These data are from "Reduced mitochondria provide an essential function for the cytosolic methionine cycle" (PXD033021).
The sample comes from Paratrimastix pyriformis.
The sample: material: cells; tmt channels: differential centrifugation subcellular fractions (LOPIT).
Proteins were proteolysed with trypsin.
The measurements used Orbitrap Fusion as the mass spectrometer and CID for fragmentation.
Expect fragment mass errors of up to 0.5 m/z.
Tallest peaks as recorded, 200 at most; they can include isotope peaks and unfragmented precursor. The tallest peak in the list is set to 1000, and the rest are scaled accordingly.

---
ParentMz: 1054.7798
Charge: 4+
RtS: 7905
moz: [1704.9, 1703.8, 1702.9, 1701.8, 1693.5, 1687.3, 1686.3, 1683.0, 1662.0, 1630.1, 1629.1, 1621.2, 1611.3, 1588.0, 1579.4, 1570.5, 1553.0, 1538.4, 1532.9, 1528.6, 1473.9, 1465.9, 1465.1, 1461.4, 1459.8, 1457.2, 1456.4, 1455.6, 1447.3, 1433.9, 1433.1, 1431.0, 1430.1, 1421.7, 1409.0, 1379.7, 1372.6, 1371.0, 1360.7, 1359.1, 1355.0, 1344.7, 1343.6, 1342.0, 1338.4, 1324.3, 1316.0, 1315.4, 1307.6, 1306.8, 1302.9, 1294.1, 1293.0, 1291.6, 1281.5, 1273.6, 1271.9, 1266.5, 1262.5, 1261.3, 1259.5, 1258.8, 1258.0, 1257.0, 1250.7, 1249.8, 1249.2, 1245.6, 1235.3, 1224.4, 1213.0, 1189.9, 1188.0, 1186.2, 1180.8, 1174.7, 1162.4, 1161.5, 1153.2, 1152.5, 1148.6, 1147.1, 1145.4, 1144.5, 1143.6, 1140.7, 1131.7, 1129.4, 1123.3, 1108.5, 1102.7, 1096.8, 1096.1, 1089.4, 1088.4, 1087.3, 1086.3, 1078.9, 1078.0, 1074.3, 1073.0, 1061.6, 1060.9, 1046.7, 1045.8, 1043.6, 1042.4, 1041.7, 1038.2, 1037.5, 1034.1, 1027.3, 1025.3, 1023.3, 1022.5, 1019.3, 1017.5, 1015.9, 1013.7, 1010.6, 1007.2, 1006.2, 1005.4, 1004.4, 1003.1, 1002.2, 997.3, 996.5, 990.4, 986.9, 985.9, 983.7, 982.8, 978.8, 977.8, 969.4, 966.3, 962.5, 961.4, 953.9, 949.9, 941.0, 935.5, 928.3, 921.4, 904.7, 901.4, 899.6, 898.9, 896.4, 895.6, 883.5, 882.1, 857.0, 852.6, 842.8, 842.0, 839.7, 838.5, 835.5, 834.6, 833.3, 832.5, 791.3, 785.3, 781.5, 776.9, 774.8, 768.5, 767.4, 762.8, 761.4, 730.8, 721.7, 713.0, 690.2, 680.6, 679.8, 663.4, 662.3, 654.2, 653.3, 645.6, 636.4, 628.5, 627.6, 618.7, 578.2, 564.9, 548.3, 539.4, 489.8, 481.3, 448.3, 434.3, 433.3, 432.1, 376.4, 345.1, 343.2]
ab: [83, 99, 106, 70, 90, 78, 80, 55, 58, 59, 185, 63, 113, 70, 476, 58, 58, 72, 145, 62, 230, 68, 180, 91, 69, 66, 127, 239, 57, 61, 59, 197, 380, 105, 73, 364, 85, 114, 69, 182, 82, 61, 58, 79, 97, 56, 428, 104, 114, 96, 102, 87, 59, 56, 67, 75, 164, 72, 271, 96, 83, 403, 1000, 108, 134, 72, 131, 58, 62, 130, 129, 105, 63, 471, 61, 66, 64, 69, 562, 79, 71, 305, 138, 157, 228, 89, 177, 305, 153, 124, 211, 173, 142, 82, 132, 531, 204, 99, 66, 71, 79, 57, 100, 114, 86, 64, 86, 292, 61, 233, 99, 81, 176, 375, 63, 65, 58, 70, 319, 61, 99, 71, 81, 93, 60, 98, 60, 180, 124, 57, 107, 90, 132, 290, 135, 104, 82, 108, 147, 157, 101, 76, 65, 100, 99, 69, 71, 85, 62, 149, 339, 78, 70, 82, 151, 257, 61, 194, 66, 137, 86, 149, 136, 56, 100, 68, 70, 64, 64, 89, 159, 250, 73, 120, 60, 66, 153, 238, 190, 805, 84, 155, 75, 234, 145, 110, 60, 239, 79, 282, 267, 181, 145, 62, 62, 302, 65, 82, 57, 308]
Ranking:
1) [+229.1629]-LPVNNQTM[+15.9949]QSTQDPMIFAGGDLAGSHSIVEAVNDGK[+229.1629] (probable)
Chemical formula: C174[13C]8H293N47[15N]2O61S2 | Bonds covered: 20 of 35 | Protein: dihydropyrimidine dehydrogenase (NADP(+)) (PAPYR_7651, A0ABQ8UI72) | Organism: Paratrimastix pyriformis | Observed mass: 4215.090 Da | Order not fixed by the main ion series: P2-V3, N4-Q6, M8-S10, P14-I16, G19-L22, G24-V29
Interpreted peaks:
  343.2 b1
  376.4 y1
  433.3 y2
  434.3 y2 M+1
  539.4 b3
  548.3 y3
  662.3 y4
  663.4 y4 M+1
  761.4 y5
  832.5 y6
  895.6 b6
  896.4 b6 M+1
  961.4 y7
  962.5 y7 M+1
  996.5 b7
  1013.7 y19++
  1087.3 y20++
  1131.7 b18++
  1143.6 b8 or y21++
  1258.0 y23++
  1302.9 b22++
  1315.4 y24++
  1338.4 b23++
  1379.7 y25++
  1430.1 y26++
  1459.8 b11
  1702.9 b13
  1703.8 b13 M+1